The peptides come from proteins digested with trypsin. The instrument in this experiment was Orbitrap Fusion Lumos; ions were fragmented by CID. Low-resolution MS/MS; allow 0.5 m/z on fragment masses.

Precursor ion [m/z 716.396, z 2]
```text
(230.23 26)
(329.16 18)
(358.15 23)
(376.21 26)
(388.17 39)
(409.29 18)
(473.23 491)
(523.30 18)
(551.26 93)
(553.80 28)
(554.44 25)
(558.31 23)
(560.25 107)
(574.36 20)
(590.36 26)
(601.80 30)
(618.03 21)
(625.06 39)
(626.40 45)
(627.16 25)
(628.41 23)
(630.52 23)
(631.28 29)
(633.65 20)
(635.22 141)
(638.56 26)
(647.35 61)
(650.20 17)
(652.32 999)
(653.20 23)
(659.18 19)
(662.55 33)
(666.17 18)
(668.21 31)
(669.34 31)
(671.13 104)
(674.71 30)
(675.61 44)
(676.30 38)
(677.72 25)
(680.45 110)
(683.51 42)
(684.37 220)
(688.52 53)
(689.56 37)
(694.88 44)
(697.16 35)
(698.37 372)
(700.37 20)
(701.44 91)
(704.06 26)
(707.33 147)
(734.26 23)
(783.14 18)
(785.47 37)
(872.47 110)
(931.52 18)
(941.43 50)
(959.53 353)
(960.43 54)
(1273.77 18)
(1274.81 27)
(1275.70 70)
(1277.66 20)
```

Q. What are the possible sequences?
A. (tmt)-GADSPQSSPK(tmt)
Conf.: confident, 99%
Alternative assignments: none in contention

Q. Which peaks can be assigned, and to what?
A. 376.21 [y_1] | 388.17 [y_5 2+] | 473.23 [b_3 or y_2] | 560.25 [b_4 or y_3] | 647.35 [y_4] | 707.33 [p-H2O 2+] | 785.47 [b_6] | 872.47 [y_6] | 959.53 [y_7] | 960.43 [y_7 isotope]

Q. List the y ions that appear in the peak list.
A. y1, y4, y5, y6 and y7.

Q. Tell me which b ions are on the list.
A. b6.

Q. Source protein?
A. Isoleucine--tRNA ligase, mitochondrial (Iars2, A0A0G2K261), residues 47 to 56; it is shared, with other genes numbering 1.